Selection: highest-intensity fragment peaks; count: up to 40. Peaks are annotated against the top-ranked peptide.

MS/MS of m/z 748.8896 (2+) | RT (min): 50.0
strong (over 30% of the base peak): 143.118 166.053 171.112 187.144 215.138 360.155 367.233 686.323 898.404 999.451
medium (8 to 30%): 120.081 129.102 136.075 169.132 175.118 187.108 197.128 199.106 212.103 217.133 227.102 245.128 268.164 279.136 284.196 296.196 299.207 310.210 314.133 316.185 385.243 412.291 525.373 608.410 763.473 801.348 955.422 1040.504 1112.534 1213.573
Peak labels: imm. Y = 136.08, a2 = 143.12, b2 = 171.11, y1 = 175.12, int LT-CO = 187.14, int LT-H2O = 197.13, int TP = 199.11, int LT = 215.14, b3 = 284.20, int TPD = 314.13, int TIT = 316.19, b4-H2O = 367.23, b4 = 385.24, y6 = 686.32, y7 = 801.35, y8 = 898.40, y9 = 999.45, y10 = 1112.53, y11 = 1213.57
Interpretation: AVLTITPDYGYGAR
ID confidence: high
Molecular formula: C68H105N17O21; Monoisotopic mass: 1495.7671 Da; Error: -1.6 ppm; Matched intensity: 68%; Cleavages seen: 8 of 13; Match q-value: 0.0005; Observed mass: 1495.765 Da

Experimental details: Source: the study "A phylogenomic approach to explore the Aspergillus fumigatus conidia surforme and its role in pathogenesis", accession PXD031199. Sample conditions: material: conidial surface peptides (trypsin shaving); medium: potato dextrose agar. Digestion: trypsin. Instrument of acquisition: Q Exactive HF.